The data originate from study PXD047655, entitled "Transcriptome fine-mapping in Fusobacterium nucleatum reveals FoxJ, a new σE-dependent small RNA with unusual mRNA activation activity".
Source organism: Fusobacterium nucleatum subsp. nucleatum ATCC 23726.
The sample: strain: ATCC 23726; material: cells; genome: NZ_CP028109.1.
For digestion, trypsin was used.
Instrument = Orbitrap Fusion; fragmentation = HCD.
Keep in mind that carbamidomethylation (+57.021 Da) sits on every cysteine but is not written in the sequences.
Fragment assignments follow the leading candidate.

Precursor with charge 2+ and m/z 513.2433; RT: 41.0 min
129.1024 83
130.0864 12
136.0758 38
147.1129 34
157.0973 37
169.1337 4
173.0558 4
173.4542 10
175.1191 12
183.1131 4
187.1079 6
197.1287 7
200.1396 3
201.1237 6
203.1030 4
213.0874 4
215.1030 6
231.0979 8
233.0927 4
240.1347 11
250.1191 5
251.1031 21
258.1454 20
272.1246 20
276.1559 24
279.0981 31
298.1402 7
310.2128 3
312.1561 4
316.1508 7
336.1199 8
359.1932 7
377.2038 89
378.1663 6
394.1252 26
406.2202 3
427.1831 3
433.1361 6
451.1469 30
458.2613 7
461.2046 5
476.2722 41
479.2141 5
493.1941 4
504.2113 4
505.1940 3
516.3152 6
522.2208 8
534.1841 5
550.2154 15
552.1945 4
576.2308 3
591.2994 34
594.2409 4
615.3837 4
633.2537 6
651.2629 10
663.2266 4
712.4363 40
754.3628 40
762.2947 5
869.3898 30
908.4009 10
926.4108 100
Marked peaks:
ion	m/z
y1 +K	147.11
y2 +E	276.16
y3 +T	377.20
y4 +V	476.27
y5 +D	591.30
y6 +Y	754.36
y7 +D	869.39
y8 +G	926.41
b2 +VG	157.10
b3 +D	272.12
b5 +YD	550.22
y1-NH3	130.09
y2-H2O	258.15
y3-H2O	359.19
y4-H2O	458.26
y8-H2O	908.40
a2	129.10
a5	522.22
internal GD	173.06
internal VT-H2O	183.11
internal DV-CO	187.11
internal VT	201.12
internal TE-CO	203.10
internal TE-H2O	213.09
internal DV	215.10
internal TE	231.10
internal DY-CO	251.10
internal DY	279.10
internal DVT-H2O	298.14
internal DVT	316.15
internal GDY	336.12
internal YDV	378.17
internal DYD	394.13
internal GDYD	451.15
internal YDVT	479.21
internal DYDV	493.19
immonium Y	136.08
Candidate sequences:
#1 VGDYDVTEK | 99%
Modified residues: none | Formula: C44H68N10O18 | Calculated monoisotopic mass: 1024.4713 Da | Precursor mass error: +0.7 ppm | Explained intensity: 82% | Bond coverage: 8 of 8 | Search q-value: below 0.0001 | Source protein: DUF4367 domain-containing protein (HMPREF0397_0255, D5RAM0) | Position in protein: 124-132 | Organism: Fusobacterium nucleatum | Measured neutral mass: 1024.472 Da